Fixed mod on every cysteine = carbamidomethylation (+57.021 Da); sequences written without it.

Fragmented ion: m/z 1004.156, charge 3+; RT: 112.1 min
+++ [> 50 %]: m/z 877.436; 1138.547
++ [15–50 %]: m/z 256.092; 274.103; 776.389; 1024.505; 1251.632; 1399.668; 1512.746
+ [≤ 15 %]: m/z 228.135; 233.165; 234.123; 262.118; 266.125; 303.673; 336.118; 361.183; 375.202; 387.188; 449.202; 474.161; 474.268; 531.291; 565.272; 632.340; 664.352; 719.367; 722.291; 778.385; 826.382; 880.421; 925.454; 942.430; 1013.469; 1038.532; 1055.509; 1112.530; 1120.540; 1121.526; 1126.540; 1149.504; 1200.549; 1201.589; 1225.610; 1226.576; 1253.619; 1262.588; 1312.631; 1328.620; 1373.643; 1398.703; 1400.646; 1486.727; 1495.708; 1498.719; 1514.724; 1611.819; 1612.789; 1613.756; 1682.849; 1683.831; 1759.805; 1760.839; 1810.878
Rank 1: GSEIGDYIVEHQAVNFINFTGSTGIGER [confident]
Mods: none
Elemental formula: C132H200N36O45
Theoretical neutral mass: 3009.4468 Da
Explained intensity: 73%
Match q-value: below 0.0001
From protein: NADP-dependent glyceraldehyde-3-phosphate dehydrogenase (gapN, Q59931)
Residues: 210-237
Fragment assignments: y3 (361.18); y4 (474.27); y5 (531.29); y6 (632.34); y7 (719.37); y8 (776.39); y9 (877.44); y10 (1024.51); y11 (1138.55); y12 (1251.63); y13 (1398.70); y14 (1512.75); y15 (1611.82); y16 (1682.85); y24^2 (1312.63); b3 (274.10); b4 (387.19); b7 (722.29); b11 (1200.55); b12 (1328.62); b14 (1498.72); b16^2 (880.42); y11-H2O (1120.54); y11-NH3 (1121.53); y14-NH3 (1495.71); b3-H2O (256.09); int IN (228.14); int NF-CO (234.12); int NF (262.12); int HQ (266.13); int GDY (336.12); int NFI (375.20); int IGDY (449.20)

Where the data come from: The sample material stems from Streptococcus mutans serotype C. Cleaved with trypsin. The instrument in this experiment was Q Exactive HF.